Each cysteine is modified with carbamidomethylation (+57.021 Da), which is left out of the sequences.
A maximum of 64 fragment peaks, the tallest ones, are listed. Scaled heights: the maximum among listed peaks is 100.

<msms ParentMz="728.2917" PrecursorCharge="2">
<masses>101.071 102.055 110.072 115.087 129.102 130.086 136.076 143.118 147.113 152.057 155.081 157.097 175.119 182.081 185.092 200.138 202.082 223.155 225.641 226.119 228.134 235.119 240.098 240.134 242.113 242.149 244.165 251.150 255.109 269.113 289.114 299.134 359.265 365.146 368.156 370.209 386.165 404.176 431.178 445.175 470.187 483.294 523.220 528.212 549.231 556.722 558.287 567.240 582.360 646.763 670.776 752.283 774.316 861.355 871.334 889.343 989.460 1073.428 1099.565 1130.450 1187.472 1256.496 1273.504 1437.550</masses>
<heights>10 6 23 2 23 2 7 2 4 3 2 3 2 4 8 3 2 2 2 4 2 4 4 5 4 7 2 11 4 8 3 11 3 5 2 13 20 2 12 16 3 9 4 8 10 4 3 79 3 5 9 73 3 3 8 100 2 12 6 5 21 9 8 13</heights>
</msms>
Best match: DRDYSDHPSGGSY (confidence 99%)
Elemental formula: C60H82N18O25
Precursor error: -0.7 ppm
Backbone bonds with an ion: 8 of 12
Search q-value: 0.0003
Assignments: [(889.343, "b7"), (567.240, "y6"), (752.283, "b6"), (110.072, "imm. H"), (1187.472, "b11"), (386.165, "int PSGGS"), (445.175, "b7(2+)"), (1073.428, "b9"), (299.134, "int PSGG"), (549.231, "y6-H2O"), (670.776, "y12(2+)"), (1256.496, "b12-H2O"), (871.334, "b7-H2O"), (528.212, "b9-H2O(2+)"), (185.092, "int PS"), (269.113, "y2"), (136.076, "imm. Y"), (365.146, "y4-H2O"), (1130.450, "b10"), (255.109, "b2-NH3"), (182.081, "y1"), (235.119, "int HP"), (556.722, "b10-H2O(2+)"), (242.113, "int PSG"), (470.187, "y5"), (289.114, "int SGGS"), (157.097, "int PS-CO"), (202.082, "int SGG")]

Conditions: This sample is of Mus musculus origin. The sample: strain: NOD; material: pancreatic islets. The digest was prepared with trypsin. Instrument used: timsTOF. Charge deconvolution was applied to those fragments whose charge was readable.